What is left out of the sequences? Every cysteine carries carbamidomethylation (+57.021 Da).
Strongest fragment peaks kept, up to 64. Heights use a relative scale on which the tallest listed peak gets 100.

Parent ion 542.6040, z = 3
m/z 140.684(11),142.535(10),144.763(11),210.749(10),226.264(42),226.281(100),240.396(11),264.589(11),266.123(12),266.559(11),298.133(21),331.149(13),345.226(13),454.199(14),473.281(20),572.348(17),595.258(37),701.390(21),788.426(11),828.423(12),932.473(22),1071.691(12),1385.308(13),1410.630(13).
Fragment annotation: b5^2 at 298.133, y3 at 345.226, b9-18^2 at 454.199, y4 at 473.281, y5 at 572.348, b5 at 595.258, y6 at 701.390, y7 at 788.426, y9 at 932.473
First choice: RHDADVGSSEVQVAR, 0.99
Modified residues: none; Monoisotopic mass: 1624.7917 Da; Error: -1.0 ppm; Share of listed intensity explained: 37%; Bonds covered: 7 of 14; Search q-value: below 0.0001; From protein: 30S ribosomal protein S15 (CHLRE_06g264300v5, A8HWZ8); Species: Chlamydomonas reinhardtii; Order taken from the database: R1-D5, G7-S8, V13-R15

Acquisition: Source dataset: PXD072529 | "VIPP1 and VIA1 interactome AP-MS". Species in the dataset: Synechocystis sp. PCC 6803 and Chlamydomonas reinhardtii. The sample: extract: co-immunoprecipitation eluate, in-gel trypsin digest. The digestion used trypsin. Precursors were fragmented using HCD.